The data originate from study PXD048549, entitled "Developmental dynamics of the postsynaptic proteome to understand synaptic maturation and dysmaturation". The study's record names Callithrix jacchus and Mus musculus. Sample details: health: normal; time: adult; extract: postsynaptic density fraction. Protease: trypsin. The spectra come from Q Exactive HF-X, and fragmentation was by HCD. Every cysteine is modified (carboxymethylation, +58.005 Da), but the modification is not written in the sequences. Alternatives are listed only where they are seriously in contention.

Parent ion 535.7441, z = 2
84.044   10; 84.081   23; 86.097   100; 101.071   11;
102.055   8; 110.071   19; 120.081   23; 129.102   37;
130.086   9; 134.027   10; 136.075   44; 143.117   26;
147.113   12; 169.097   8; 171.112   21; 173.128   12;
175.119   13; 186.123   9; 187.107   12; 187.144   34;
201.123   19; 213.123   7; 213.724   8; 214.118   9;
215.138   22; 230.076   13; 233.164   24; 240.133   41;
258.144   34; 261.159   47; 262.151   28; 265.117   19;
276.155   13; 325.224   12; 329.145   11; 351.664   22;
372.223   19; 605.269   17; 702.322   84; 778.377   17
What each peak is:
mz,ion
175.119,y1 +R
778.377,y6
265.117,a2
84.044,imm(E-H2O)
86.097,imm(L/I)
102.055,imm(E)
136.075,imm(Y)
Leading candidate: YESLELCR
Reliability: 30%
Not ruled out: EYVECLEK [15%]; something else [55%]
Measured neutral mass: 1069.474 Da